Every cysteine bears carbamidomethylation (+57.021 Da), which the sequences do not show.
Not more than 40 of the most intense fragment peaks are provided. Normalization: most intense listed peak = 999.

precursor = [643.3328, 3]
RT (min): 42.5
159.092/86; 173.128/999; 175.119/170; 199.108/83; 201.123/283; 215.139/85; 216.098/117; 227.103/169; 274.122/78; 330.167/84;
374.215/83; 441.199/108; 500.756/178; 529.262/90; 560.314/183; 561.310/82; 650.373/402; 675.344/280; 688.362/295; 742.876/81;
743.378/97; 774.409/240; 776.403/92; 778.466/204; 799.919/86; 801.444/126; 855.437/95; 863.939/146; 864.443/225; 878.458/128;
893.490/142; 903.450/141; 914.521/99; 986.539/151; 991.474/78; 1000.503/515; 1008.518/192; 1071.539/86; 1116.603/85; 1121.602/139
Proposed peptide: unknown

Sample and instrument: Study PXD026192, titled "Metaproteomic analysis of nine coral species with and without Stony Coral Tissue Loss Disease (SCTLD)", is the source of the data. Proteolytic enzyme: trypsin. Spectrometer: Orbitrap Fusion Lumos.